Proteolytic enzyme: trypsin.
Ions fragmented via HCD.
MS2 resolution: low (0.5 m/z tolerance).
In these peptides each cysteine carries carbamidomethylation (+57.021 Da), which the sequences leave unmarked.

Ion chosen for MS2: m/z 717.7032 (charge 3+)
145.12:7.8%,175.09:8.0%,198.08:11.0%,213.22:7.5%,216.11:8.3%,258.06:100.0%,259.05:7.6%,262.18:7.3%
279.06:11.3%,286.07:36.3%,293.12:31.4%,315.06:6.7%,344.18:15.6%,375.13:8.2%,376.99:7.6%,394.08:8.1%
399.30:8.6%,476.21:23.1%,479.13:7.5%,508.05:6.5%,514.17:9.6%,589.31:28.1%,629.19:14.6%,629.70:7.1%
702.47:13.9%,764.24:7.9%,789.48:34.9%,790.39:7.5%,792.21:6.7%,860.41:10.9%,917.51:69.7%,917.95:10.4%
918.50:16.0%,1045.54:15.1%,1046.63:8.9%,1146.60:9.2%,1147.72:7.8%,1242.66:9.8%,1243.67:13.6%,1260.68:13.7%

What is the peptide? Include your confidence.
GDLLDDYVNTQGASLLTLSR
ID confidence: confident, 99%

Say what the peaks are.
{"a3": 258.06, "y9": 917.51, "b3": 286.07, "y7": 789.48, "y5": 589.31, "y4": 476.21, "y10": 1045.54, "b6": 629.19, "y6": 702.47, "y12": 1260.68, "y12-NH3": 1243.67, "y8": 860.41, "y12-H2O": 1242.66, "b5": 514.17, "y11": 1146.60, "y10 iso1": 1046.63, "b4": 399.30, "y3": 375.13, "y1": 175.09, "a7": 764.24, "a2": 145.12, "y11 iso1": 1147.72, "y7 iso1": 790.39, "y2": 262.18, "b7": 792.21, "b6 2+": 315.06}

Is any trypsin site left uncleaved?
Missed cleavages: none.

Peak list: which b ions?
b3, b4, b5, b6 and b7.

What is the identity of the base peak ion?
m/z 258.06 is identified as a3, representing the first 3 residues (GDL), charge 1+, minus CO.

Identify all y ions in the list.
y1, y2, y3, y4, y5, y6, y7, y8, y9, y10, y11 and y12.